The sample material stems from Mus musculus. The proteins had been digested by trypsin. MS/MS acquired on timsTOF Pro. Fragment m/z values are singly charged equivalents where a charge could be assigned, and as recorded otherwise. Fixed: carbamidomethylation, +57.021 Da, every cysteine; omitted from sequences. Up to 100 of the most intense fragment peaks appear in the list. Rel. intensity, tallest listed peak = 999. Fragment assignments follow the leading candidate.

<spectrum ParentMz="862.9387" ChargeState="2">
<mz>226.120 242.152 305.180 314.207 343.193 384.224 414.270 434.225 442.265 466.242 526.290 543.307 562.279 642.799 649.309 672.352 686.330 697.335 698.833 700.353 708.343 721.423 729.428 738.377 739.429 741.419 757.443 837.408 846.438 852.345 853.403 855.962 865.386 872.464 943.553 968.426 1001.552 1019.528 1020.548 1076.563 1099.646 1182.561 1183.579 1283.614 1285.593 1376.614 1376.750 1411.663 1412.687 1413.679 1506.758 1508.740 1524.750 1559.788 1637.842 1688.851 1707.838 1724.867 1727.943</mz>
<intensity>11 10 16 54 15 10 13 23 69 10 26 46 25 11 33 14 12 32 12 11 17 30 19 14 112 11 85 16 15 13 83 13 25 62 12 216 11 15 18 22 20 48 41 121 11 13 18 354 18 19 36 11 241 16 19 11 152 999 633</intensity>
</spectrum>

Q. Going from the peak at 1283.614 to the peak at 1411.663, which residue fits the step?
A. The residue matching the gap of 128.049 is glutamine (Q), residue mass 128.059.

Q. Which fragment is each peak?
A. y3 (305.18), b3 (314.21), a4 (414.27), y4 (434.23), b4 (442.27), b5-NH3 (526.29), b5 (543.31), y5 (562.28), y6 (649.31), y12-H2O++ (697.34), b6-H2O (739.43), b6 (757.44), y8 (853.40), b7 (872.46), y9 (968.43), b8 (1019.53), b9 (1076.56), y10 (1182.56), y11 (1283.61), y12 (1411.66), y13-H2O (1506.76), y13 (1524.75), y14 (1637.84), precursor (1724.87)

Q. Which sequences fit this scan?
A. SLIQTK[+86.0368]DFGSQEASK
Reliability: good
Alternative assignments: n/a

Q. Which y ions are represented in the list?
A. y3, y4, y5, y6, y8, y9, y10, y11, y12, y13 and y14.

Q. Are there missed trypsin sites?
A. There are none.

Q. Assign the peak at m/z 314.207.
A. m/z 314.207 = b3; the first 3 residues (SLI), charge 1+.

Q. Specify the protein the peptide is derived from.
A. von Willebrand factor A domain-containing protein 5A (Vwa5a, Q99KC8), residues 552 to 566.